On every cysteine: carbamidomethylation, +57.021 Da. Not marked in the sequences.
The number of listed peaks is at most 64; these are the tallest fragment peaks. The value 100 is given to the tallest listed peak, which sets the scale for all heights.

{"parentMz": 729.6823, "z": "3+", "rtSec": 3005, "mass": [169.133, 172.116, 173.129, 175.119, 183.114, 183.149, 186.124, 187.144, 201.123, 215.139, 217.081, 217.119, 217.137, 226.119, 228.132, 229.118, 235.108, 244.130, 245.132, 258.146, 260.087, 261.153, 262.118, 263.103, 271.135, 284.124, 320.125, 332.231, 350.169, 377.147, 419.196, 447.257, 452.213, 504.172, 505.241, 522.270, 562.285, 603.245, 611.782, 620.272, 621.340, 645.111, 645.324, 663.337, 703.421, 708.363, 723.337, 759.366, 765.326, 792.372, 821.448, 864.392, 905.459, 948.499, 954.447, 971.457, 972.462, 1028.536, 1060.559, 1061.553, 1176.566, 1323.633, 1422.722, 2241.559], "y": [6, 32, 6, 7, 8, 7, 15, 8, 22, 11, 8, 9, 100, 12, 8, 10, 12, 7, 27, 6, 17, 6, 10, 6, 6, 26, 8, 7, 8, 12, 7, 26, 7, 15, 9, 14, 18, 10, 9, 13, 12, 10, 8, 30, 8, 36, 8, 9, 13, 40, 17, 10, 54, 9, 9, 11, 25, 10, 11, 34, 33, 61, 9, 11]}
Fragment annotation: 332.231 (y3 +GKK), 447.257 (y4 +D), 562.285 (y5 +N[Deamidated]), 663.337 (y6 +T), 792.372 (y7 +E), 905.459 (y8 +I), 1061.553 (y10 +GV), 1176.566 (y11 +D), 1323.633 (y12 +F), 1422.722 (y13 +V), 245.132 (b2 +ML), 765.326 (b7), 864.392 (b8 +V), 645.324 (y6-H2O), 522.270 (y10-H2O++), 217.137 (a2), 173.129 (int(LS-CO)), 183.114 (int(LS-H2O)), 186.124 (int(GK)), 201.123 (int(LS)), 217.081 (int(TN[Deamidated])), 235.108 (int(DF-CO)), 258.146 (int(LSG)), 260.087 (int(SGD)), 262.118 (int(FN)), 263.103 (int(DF)), 320.125 (int(GDF)), 377.147 (int(DFN)), 419.196 (int(VFDG))
Hits:
1) MLSGDFNVFDGVIETN[Deamidated]DGKK [firm]
Modified residues: deamidation on N16; Intensity explained: 60%; Cleavages seen: 11 of 19; Protein: Basic membrane protein (ANACAC_00400, B0MA26); Taxon: Anaerostipes caccae; Precursor neutral mass: 2186.025 Da; Order not fixed by the main ion series: M1-L2, S3-N7, G11-V12, G18-K20

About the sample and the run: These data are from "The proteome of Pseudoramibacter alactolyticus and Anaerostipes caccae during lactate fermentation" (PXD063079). Species in the dataset: Anaerostipes caccae and Pseudoramibacter alactolyticus. Conditions of this sample: material: cells; time: mid-exponential phase. Protein digestion was performed with trypsin. Recorded with HCD fragmentation (instrument: Q Exactive).